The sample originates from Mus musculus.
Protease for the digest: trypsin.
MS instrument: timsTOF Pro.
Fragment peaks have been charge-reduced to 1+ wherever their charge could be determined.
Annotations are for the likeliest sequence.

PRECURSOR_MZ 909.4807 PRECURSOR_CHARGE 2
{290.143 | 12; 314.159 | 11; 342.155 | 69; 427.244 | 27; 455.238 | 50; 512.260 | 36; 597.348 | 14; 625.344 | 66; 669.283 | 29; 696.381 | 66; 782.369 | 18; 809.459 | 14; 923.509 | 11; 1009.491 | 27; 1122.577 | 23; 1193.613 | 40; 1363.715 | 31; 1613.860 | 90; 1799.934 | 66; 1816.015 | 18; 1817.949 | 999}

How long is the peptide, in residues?
16 residues in total.

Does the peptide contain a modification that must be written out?
No, nothing to report.

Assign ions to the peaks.
- y_2, 290.143
- y_5, 669.283
- y_6, 782.369
- y_8, 1009.491
- y_9, 1122.577
- y_10, 1193.613
- y_12, 1363.715
- y_14, 1613.860
- b_3, 342.155
- b_4, 455.238
- b_5, 512.260
- b_6, 625.344
- b_7, 696.381
- b_8, 809.459
- b_9, 923.509
- a_3, 314.159
- a_4, 427.244
- a_6, 597.348
- precursor, 1817.949

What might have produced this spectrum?
1. FGHLGLAINLITYDDR, 99%